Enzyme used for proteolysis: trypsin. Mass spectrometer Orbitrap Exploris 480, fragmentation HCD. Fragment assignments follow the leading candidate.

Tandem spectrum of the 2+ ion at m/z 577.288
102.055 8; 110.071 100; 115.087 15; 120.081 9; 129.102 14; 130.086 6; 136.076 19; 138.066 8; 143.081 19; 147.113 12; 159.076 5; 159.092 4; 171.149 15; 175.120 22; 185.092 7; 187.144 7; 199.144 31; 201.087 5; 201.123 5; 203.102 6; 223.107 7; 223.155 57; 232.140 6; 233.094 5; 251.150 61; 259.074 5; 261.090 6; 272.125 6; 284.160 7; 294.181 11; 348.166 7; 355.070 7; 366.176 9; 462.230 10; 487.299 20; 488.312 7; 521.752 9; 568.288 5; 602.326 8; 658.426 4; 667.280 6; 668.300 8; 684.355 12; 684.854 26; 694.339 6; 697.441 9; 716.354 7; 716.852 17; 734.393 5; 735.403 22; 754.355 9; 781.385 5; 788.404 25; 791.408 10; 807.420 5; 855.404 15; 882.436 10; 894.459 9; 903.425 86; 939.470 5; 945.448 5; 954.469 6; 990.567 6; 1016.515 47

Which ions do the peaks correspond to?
[(175.120, "y1 +R"), (487.299, "y4 +QAI"), (602.326, "y5 +D"), (788.404, "y6 +W"), (903.425, "y7 +D"), (1016.515, "y8 +L"), (251.150, "b2 +HL"), (366.176, "b3 +D"), (667.280, "b5 +WD"), (348.166, "b3-H2O"), (223.155, "a2"), (568.288, "prec-H2O^2"), (110.071, "Imm-H"), (159.092, "Imm-W")]

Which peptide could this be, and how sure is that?
HLDWDQAIR (confidence 0.99)